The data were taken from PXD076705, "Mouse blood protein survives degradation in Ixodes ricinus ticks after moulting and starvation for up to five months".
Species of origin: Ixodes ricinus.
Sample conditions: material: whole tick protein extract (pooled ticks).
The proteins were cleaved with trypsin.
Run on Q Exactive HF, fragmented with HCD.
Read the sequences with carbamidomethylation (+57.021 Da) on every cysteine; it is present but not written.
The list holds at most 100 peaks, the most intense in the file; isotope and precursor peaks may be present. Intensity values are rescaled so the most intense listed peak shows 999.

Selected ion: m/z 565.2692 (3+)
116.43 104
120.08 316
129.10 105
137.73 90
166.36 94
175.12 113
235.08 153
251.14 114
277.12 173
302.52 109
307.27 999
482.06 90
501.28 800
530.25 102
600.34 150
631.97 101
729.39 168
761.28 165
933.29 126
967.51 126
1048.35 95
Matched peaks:
  175.12 y1
  501.28 y4
  251.14 y4^2+
  600.34 y5
  729.39 y6
  120.08 immonium F
Sequence: DTETELEFEVPQTR (prob. 90%)
PTMs: none
Matched intensity: 39%
Bonds covered: 4 of 13
Observed mass: 1692.786 Da
Order not shown by the fragments: D1-F8, P11-T13